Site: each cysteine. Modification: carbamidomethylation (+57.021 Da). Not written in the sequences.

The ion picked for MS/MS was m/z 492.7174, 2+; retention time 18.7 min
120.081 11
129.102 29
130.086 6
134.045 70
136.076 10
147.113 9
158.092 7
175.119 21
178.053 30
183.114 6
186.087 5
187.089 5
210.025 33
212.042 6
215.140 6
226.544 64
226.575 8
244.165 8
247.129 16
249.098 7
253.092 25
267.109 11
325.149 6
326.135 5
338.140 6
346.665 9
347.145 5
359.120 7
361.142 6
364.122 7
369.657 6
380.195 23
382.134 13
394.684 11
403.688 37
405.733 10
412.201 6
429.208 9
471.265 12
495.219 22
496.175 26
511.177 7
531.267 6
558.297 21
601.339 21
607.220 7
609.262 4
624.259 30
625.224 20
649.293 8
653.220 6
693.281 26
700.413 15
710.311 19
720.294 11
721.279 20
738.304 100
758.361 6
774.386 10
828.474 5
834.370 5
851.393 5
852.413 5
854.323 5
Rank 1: IEHDENLD [strong, 95%]
Modifications: none; Chemical formula: C40H61N11O18; Cleavages seen: 5 of 7; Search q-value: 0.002; Protein match: Uncharacterized protein (CBS1_04195, A0ABX5QRE6); Residues the ladder does not order: I1-H3
Ion assignments:
134.045,y1
215.140,a2
247.129,y2
359.120,internal DEN
361.142,b6-NH3++
364.122,internal EHD-H2O
369.657,b6++
380.195,b3
382.134,internal EHD
495.219,b4
496.175,internal HDEN
511.177,internal EHDE
624.259,b5
710.311,a6
720.294,b6-H2O
721.279,b6-NH3
738.304,b6
834.370,b7-NH3
851.393,b7
854.323,y7-NH3

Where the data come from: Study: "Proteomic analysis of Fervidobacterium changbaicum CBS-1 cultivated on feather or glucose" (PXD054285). The biological source of the sample is Fervidobacterium changbaicum. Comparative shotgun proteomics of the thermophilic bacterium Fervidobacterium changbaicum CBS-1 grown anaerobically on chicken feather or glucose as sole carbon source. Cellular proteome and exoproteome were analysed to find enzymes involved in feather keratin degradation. Recorded for this sample: strain: CBS-1; genome: CP026721. Enzyme used for proteolysis: trypsin. The instrument in this experiment was Orbitrap Exploris 480.